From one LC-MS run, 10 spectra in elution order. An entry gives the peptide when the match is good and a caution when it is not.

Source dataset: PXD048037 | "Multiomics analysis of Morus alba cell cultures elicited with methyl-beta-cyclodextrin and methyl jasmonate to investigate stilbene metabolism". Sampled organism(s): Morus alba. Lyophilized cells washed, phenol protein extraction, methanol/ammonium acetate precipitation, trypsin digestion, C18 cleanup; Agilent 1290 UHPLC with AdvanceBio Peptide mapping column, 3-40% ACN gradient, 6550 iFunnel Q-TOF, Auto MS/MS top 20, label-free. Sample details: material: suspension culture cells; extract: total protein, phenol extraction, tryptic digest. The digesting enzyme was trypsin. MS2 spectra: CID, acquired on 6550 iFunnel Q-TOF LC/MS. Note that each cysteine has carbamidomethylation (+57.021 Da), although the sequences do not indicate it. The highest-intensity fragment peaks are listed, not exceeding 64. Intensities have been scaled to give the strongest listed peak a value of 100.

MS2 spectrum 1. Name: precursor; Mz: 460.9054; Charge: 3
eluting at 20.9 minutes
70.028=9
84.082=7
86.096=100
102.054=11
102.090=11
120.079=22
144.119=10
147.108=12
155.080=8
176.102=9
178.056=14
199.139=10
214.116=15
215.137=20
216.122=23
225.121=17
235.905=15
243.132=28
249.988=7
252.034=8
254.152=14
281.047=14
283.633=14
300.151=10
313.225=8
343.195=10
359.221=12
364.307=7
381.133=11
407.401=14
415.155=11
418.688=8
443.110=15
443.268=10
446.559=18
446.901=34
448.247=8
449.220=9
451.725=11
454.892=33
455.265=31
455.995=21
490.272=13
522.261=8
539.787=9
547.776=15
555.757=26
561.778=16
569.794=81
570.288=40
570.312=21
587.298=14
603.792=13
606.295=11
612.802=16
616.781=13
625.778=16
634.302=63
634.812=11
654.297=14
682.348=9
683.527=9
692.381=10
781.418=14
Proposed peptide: no peptide assigned

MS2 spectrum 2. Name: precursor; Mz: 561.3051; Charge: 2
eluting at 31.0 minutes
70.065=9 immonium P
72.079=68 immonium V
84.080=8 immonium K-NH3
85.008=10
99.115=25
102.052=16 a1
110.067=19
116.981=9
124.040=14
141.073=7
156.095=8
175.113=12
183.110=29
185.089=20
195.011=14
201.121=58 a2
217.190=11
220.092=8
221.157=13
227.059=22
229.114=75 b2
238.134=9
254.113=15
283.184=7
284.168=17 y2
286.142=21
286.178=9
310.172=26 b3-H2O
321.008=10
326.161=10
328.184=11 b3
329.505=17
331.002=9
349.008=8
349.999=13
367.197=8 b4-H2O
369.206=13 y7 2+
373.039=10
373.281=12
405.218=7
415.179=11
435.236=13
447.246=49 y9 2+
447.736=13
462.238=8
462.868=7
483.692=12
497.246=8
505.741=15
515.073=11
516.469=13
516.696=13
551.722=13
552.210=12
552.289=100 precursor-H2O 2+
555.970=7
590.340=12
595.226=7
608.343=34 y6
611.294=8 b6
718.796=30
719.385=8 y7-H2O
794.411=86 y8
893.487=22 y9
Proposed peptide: EVVGEPAGVHK - 98%
Precursor mass error: +7.1 ppm | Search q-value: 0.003 | Termini: one end was not made by the enzyme

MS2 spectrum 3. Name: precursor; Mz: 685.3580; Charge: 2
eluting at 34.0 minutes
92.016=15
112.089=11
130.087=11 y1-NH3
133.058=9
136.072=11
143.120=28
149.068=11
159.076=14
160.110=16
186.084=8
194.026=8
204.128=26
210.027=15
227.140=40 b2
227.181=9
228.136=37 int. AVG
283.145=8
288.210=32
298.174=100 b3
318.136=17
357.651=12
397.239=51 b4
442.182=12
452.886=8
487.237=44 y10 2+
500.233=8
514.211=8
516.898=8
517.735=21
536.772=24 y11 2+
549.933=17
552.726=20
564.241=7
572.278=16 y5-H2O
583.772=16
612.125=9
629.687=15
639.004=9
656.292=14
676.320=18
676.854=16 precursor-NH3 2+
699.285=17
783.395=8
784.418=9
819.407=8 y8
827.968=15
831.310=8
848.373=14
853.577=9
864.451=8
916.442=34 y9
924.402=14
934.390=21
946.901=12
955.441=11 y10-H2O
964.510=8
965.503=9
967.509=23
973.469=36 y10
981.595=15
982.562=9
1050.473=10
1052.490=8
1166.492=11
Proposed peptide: (fo)-VVAVGPGATDRDGK - 40%

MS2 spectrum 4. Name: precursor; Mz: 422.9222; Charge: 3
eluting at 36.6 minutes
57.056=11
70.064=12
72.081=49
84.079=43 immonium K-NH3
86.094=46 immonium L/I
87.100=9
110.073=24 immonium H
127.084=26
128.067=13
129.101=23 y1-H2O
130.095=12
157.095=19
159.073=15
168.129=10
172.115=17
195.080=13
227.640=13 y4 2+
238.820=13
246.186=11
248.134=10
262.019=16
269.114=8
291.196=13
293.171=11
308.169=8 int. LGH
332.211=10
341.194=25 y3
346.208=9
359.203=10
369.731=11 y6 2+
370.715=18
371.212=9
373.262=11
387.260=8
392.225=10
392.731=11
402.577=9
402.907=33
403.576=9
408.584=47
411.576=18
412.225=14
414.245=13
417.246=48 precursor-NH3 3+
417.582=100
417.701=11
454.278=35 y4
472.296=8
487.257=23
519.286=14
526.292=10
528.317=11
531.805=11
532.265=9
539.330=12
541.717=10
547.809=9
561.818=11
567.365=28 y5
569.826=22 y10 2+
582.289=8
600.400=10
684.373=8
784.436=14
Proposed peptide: KGLTEK(carb)ILGHK - 40%

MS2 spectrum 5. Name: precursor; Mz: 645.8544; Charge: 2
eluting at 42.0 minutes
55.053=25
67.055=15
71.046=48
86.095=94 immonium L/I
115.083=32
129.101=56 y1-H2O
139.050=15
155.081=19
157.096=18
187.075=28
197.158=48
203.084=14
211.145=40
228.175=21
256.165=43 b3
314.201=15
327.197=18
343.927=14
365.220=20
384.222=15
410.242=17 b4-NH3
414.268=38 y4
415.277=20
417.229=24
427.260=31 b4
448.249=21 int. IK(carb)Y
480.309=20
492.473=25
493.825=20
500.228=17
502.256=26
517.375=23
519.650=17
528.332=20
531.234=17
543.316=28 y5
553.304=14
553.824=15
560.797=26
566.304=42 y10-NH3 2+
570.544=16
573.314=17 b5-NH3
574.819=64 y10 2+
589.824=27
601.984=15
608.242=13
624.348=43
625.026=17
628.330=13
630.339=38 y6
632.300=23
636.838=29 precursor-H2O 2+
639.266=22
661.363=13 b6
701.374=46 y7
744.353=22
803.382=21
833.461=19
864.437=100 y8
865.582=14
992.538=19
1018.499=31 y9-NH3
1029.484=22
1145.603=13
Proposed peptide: AAIK(carb)YASEGPLK - 90%
Precursor mass error: -2.9 ppm | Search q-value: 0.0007

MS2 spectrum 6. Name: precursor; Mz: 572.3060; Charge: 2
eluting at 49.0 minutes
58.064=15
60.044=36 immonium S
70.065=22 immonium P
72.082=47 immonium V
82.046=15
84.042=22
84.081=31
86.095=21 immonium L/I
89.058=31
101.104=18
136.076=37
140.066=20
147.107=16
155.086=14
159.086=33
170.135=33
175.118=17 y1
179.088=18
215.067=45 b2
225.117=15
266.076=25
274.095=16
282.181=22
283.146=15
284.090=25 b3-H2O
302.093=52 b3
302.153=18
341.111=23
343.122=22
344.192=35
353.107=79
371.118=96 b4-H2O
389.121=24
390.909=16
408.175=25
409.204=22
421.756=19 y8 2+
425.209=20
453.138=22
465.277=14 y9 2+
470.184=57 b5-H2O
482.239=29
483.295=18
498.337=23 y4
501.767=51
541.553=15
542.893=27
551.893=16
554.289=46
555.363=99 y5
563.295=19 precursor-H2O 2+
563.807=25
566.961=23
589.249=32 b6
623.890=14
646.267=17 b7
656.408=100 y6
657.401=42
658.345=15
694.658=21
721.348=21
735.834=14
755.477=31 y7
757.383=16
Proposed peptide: (fo)-GESSVTGPLIR - 85%
Precursor mass error: +3.8 ppm | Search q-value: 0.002

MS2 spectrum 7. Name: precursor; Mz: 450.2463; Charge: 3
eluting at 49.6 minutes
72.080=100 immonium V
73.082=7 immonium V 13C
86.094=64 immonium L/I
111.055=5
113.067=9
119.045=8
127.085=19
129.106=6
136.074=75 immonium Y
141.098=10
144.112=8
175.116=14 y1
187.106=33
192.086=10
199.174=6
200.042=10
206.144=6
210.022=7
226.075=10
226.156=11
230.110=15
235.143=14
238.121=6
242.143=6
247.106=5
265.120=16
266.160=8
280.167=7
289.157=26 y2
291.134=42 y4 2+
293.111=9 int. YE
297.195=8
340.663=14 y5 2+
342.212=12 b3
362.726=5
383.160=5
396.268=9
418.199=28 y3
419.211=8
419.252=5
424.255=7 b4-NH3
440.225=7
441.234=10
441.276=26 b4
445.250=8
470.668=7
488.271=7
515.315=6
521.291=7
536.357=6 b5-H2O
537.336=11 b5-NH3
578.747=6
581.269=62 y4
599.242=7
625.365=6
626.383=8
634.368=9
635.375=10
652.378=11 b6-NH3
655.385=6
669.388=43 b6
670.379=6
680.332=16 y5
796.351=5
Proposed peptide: (carb)-LGKVLDVYENR - 45%; or LGK(carb)VLDVYENR - 45%

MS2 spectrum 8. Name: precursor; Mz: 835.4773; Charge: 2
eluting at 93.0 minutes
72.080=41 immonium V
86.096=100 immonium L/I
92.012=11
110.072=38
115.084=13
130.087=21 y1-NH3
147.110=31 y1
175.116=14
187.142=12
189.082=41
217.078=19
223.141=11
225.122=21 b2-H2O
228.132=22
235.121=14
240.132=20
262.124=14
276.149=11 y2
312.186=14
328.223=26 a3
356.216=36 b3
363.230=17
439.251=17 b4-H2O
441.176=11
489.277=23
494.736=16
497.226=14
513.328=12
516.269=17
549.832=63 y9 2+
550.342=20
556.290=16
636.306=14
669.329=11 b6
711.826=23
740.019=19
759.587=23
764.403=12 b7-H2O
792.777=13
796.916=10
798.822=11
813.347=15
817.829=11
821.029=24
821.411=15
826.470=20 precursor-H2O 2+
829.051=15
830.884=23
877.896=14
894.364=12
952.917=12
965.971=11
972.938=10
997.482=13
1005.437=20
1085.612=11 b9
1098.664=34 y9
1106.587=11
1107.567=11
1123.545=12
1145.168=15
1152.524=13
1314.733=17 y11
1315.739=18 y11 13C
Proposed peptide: (fo)-TLLTDPIFRPLVEK - 25%

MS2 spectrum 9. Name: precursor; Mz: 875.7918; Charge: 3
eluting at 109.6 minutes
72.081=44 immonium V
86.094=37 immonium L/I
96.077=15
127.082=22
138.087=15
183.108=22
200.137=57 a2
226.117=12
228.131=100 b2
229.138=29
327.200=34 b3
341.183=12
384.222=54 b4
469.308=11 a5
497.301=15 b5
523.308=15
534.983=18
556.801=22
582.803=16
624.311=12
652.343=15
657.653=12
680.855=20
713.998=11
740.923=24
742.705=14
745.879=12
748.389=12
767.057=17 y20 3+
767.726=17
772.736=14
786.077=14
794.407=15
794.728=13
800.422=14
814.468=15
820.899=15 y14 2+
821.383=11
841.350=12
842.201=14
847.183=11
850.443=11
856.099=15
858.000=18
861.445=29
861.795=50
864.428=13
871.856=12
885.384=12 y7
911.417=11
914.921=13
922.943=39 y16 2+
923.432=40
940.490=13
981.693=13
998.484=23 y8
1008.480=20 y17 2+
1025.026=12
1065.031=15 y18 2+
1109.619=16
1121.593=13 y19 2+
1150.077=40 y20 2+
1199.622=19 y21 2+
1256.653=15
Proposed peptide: NIVGILK(carb)GFDQATNIILDESHER - 40%

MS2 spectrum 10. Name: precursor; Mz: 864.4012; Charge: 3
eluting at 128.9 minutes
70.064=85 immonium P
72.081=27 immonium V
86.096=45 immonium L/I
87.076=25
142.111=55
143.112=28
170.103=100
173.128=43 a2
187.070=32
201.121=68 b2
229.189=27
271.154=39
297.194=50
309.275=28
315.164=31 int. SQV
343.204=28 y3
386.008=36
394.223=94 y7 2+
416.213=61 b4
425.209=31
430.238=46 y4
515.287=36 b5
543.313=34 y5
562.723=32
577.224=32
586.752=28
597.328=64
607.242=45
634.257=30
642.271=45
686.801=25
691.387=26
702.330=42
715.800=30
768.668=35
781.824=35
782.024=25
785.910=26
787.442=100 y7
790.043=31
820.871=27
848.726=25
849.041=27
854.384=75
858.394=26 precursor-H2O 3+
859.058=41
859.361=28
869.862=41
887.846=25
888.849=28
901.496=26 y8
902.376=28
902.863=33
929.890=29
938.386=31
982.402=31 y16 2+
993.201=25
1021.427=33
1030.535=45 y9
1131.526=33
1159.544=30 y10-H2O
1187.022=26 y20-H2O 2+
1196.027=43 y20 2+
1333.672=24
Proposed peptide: SLSQVLNLMDQFM(ox)ENPFLSAPR, carrying a calcium ion in place of two protons (+37.947 Da) at an undetermined site - 25%; or SLSQVLNLM(ox)DQFMENPFLSAPR, carrying a calcium ion in place of two protons (+37.947 Da) at an undetermined site - 15%